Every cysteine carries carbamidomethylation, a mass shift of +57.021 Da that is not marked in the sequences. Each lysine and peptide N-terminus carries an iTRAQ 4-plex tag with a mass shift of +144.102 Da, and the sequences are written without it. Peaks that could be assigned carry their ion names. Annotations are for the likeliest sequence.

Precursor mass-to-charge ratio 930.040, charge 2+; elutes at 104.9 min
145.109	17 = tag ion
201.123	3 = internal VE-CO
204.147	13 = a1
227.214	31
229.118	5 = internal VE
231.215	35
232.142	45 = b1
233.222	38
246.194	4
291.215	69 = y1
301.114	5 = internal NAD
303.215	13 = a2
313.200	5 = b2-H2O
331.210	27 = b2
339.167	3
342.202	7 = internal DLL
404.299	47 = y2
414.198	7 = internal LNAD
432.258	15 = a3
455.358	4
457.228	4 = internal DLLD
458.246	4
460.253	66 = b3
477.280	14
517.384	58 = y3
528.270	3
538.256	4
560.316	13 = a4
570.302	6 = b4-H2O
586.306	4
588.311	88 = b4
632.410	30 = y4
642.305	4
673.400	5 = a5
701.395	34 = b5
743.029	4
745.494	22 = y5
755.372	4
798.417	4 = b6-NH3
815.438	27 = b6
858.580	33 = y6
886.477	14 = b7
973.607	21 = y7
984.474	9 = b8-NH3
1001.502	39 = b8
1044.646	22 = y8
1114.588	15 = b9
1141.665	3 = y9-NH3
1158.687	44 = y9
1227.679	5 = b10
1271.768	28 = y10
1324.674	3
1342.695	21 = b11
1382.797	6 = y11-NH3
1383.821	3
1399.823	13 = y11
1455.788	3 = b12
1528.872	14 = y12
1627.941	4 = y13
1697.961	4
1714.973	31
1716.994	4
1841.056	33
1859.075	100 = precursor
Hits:
1. SVEQLNADLLDLLK | 0.99
Modifications: only the fixed ones; Monoisotopic mass: 1858.0655 Da; Share of listed intensity explained: 81%; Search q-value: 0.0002; Source protein: Large ribosomal subunit protein uL29 (rpmC, Q5F5T5); Organism: Neisseria gonorrhoeae; Measured neutral mass: 1858.065 Da; Order taken from the database: none

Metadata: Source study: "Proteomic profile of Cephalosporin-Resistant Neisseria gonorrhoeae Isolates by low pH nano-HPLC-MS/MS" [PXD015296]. Species of origin: Neisseria gonorrhoeae. The sample: material: cells; medium: GC agar; time: 20 h growth; extract: whole-cell lysate, tryptic peptides; itraq channels: reference strain ATCC 49226 (114) and three cephalosporin-resistant clinical isolates (115, 116, 117). Peptides were produced with trypsin as the protease. The instrument used was Q Exactive.